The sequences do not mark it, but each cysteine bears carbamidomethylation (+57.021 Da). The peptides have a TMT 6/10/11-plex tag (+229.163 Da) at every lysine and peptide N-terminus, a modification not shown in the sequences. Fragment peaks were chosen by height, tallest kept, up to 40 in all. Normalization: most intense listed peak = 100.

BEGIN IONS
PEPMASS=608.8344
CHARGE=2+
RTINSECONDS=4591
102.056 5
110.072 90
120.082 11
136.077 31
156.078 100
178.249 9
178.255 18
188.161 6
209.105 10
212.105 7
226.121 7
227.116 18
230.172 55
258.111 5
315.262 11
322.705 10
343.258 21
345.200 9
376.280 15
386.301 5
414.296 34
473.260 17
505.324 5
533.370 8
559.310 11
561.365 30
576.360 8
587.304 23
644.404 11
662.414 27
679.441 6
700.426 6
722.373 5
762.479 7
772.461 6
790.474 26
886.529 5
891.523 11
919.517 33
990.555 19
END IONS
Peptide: LAFTQEAAH
How sure: high, 99%
Modified residues: only the fixed ones
Chemical formula: C52[13C]4H86N13[15N]O16
Calculated monoisotopic mass: 1215.6451 Da
Precursor mass error: +7.5 ppm
Bond coverage: 8 of 8
Organism: Desulfitobacterium hafniense
Observed mass: 1215.654 Da
Peptide ends: one end was not made by the enzyme
Stretches of unproven order: none
Fragment matches: {"imm. E": 102.06, "imm. H": 110.07, "imm. F": 120.08, "y1+": 156.08, "y2-H2O+": 209.11, "y2+": 227.12, "tag ion": 230.17, "QE internal": 258.11, "a1+": 315.26, "b1+": 343.26, "a2+": 386.30, "b2+": 414.30, "a3+": 533.37, "b3+": 561.37, "b4-H2O+": 644.40, "b4+": 662.41, "a5+": 762.48, "b5-H2O+": 772.46, "b5+": 790.47, "a6+": 891.52, "b6+": 919.52, "b7+": 990.56}

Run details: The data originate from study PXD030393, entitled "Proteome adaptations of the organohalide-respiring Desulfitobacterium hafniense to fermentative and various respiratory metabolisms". Sampled organism(s): Desulfitobacterium hafniense DCB-2. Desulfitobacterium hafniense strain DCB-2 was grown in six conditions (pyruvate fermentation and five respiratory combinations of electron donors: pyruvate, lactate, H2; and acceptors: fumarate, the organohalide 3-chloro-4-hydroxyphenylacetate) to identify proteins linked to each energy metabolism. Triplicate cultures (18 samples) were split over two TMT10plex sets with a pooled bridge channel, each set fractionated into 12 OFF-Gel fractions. Experimental condition: strain: DCB-2; material: cells; extract: OFF-Gel peptide fraction; fraction: 05. Proteins were subjected to digestion with trypsin. Instrument: Orbitrap Fusion Lumos (fragmentation by HCD).